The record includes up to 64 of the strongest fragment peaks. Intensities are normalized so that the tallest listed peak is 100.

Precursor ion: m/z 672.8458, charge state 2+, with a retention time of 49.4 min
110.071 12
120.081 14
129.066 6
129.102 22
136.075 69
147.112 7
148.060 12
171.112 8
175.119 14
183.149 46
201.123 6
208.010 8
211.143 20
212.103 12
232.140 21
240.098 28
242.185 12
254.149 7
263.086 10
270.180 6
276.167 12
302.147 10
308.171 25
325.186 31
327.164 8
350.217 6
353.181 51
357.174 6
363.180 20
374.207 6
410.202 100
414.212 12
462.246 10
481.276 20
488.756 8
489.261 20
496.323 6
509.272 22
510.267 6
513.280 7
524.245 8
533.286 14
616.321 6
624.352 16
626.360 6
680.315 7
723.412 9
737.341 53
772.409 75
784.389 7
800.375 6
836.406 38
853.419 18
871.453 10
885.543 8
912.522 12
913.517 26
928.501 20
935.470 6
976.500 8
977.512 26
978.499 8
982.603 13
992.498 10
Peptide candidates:
1. [Gln->pyro-Glu]-QQIGVVGM[Oxidation]AVMGR	0.99
Chemical formula: C56H97N17O17S2
Share of listed intensity explained: 50%
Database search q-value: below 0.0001
Precursor neutral mass: 1343.677 Da
Stretches of unproven order: Q1-Q2
Explained peaks:
110.071 12 ?
120.081 14 ?
129.066 6 ?
129.102 22 ?
136.075 69 ?
147.112 7 ?
148.060 12 ?
171.112 8 ?
175.119 14 y1
183.149 46 ?
201.123 6 ?
208.010 8 ?
211.143 20 ?
212.103 12 a2
232.140 21 y2
240.098 28 b2
242.185 12 ?
254.149 7 ?
263.086 10 ?
270.180 6 int. IGV
276.167 12 ?
302.147 10 ?
308.171 25 ?
325.186 31 a3
327.164 8 ?
350.217 6 ?
353.181 51 b3
357.174 6 ?
363.180 20 y3
374.207 6 ?
410.202 100 b4
414.212 12 ?
462.246 10 y4
481.276 20 a5
488.756 8 ?
489.261 20 ?
496.323 6 ?
509.272 22 b5
510.267 6 ?
513.280 7 ?
524.245 8 ?
533.286 14 y5
616.321 6 y6-64
624.352 16 ?
626.360 6 ?
680.315 7 y6
723.412 9 ?
737.341 53 y7
772.409 75 y8-64
784.389 7 ?
800.375 6 ?
836.406 38 y8
853.419 18 ?
871.453 10 ?
885.543 8 ?
912.522 12 ?
913.517 26 ?
928.501 20 y10-64
935.470 6 y9
976.500 8 ?
977.512 26 ?
978.499 8 ?
982.603 13 ?
992.498 10 y10

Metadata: Digestion: trypsin. Mass spectrometer: Q Exactive. Fragmentation method: HCD.